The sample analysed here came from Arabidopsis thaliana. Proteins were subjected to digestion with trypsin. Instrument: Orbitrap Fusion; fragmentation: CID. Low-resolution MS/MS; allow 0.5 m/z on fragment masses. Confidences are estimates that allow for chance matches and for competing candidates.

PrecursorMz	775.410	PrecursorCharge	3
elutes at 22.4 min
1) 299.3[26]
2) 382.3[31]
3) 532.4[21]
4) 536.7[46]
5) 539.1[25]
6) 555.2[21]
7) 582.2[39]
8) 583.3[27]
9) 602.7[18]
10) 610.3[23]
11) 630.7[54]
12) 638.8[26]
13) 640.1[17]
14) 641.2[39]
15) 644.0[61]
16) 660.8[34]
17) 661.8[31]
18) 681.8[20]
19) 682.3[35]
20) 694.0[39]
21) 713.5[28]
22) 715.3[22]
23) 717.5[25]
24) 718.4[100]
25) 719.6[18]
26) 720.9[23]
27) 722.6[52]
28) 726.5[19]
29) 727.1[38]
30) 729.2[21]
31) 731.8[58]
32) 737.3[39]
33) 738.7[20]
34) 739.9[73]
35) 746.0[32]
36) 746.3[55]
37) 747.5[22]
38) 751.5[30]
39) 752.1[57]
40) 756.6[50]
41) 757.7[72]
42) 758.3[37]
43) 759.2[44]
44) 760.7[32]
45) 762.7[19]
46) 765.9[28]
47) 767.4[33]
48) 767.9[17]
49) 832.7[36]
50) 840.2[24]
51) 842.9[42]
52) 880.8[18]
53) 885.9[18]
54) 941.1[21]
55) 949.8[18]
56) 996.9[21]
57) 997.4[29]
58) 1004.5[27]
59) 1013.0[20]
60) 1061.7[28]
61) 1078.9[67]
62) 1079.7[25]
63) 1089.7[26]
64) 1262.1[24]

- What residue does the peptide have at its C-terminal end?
  Lysine, symbol K.

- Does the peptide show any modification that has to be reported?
  None to report.

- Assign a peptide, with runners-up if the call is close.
  APLQETKKPQPGSADDSEIKGK (high, 99%)

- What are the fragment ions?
  1078.9 = y20^2 | 752.1 = y21^3 | 842.9 = y16^2 | 832.7 = b16^2 | 682.3 = b13^2 | 751.5 = b7-17 | 997.4 = b19^2 | 765.9 = b15-18^2 | 638.8 = b12^2 | 1089.7 = b21^2 | 539.1 = b5 | 717.5 = b14^2 | 610.3 = b11^2 | 715.3 = y14^2 | 602.7 = y12^2

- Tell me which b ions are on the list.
  b5, b11, b12, b13, b14, b16, b19 and b21.